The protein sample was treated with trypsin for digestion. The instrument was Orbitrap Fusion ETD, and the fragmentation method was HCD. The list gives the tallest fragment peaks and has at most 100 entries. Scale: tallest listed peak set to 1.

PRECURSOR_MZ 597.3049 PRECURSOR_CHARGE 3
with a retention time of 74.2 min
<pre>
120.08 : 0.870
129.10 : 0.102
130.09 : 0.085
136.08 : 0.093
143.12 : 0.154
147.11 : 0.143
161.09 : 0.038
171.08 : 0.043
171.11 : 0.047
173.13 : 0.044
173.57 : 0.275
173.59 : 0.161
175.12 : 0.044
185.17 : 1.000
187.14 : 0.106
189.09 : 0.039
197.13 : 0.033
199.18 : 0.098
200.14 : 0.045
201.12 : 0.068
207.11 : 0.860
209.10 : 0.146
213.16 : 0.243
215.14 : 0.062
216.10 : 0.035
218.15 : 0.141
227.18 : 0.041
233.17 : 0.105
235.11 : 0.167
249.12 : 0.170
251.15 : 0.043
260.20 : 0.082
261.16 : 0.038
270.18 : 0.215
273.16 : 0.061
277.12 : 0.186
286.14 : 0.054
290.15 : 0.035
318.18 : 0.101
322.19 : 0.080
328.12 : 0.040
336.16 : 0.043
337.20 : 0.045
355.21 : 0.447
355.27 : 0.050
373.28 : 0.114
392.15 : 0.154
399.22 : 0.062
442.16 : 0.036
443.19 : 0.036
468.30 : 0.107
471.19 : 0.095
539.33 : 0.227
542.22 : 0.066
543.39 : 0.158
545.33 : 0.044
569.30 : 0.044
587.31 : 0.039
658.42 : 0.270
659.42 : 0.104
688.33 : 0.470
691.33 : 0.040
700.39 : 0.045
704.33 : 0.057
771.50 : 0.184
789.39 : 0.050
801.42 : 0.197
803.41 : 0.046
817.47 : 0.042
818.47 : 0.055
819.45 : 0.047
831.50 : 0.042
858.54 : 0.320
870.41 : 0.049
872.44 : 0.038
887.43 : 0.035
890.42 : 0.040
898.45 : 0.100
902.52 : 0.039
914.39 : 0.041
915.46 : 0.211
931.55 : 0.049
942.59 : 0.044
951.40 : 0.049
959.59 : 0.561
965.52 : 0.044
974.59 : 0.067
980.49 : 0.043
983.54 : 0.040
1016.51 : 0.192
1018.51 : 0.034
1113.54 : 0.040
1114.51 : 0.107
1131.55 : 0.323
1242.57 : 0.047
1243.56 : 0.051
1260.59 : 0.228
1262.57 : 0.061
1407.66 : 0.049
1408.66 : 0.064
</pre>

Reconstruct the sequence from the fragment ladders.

The neutral mass calculated from the precursor m/z 597.3049 and charge 3+ is 1788.893 Da.

y ions in order from the C-terminus, measured from water plus a proton (19.018):
y1 147.11: +128.09 = K
y2 218.15: +71.04 = A
y3 355.21: +137.06 = H
y4 468.30: +113.09 = L/I
y5 539.33: +71.03 = A
y6 688.33: +149.00 = C(+45.99)
y7 801.42: +113.09 = L/I
y8 915.46: +114.04 = N
y9 1016.51: +101.05 = T
y10 1131.55: +115.04 = D
y11 1260.59: +129.04 = E
y12 1407.66: +147.07 = F
Delta mass, final y ion to intact peptide (MH+): 382.24 = an unassigned stretch

b series, read from the N-terminus, starting from a proton (1.007):
b2 213.16: +212.15 = a gap (could be L/I + V, in either order)
b3 270.18: +57.02 = G

The complement of y 1407.66 lies 113.07 from b 270.18: L/I

That gives [gap 212.15]GLFEDTNLC(mmts)ALHAK; these steps do not settle the rest. Leu and Ile weigh the same, so both are written L.

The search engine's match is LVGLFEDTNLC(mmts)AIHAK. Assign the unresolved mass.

212.15 = LV (calculated 212.152)
Peptide mass: 1788.890 Da (calculated).

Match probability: 0.99
Peaks accounted for: a2 at 185.17, F immonium at 120.08, y6 at 688.33, y3 at 355.21, y10 at 1131.55, b2 at 213.16, y11 at 1260.59, y5 at 539.33, b3 at 270.18, y8 at 915.46, y7 at 801.42, y9 at 1016.51, FE internal at 277.12, FE-CO internal at 249.12, GL-CO internal at 143.12, FED internal at 392.15, HA internal at 209.10, y1 at 147.11, y2 at 218.15, y4 at 468.30, y10-NH3 at 1114.51, y1-H2O at 129.10, GLF internal at 318.18, y8-NH3 at 898.45, C(mmts)AIH internal at 471.19, y1-NH3 at 130.09, y2-NH3 at 201.12, y12 isotope at 1408.66, y12++ at 704.33, y11-NH3 at 1243.56, y14++ at 789.39, y12 at 1407.66, GL internal at 171.11, y11-H2O at 1242.57, y3-H2O at 337.20, IH internal at 251.15, y6-NH3++ at 336.16, y10-H2O at 1113.54, TN internal at 216.10